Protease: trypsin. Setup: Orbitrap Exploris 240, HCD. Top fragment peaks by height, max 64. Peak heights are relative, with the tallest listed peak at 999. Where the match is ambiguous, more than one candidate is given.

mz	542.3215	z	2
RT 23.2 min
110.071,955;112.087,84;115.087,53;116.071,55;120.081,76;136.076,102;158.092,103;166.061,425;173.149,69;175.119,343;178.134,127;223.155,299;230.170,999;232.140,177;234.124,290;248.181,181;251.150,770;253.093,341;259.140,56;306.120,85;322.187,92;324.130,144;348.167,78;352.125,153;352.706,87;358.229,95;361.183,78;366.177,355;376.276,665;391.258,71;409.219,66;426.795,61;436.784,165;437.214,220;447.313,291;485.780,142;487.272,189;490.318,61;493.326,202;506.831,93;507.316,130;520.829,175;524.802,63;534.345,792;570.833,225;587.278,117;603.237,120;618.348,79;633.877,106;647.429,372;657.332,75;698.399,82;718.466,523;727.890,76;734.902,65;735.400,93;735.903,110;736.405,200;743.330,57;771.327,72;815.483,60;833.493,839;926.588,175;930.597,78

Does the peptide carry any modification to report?
Yes. To report: a TMT 6/10/11-plex tag on K8.

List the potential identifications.
LHDALSAK[TMT6plex]
Certainty: almost certain, 99%
Other possibilities: -

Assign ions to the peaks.
376.276 is y1; 447.313 is y2; 534.345 is y3; 647.429 is y4; 718.466 is y5; 833.493 is y6; 485.780 is y7^2+; 251.150 is b2; 366.177 is b3; 437.214 is b4; 815.483 is y6-H2O; 348.167 is b3-H2O; 223.155 is a2; 409.219 is a4; 253.093 is int(HD); 324.130 is int(HDA); 110.071 is immonium H; 230.170 is intact tag

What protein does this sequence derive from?
Fumarate hydratase, mitochondrial (Fh, P97807), residues 211 to 218.

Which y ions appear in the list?
y1, y2, y3, y4, y5, y6 and y7.

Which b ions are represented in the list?
b2, b3 and b4.

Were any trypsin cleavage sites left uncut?
No missed sites.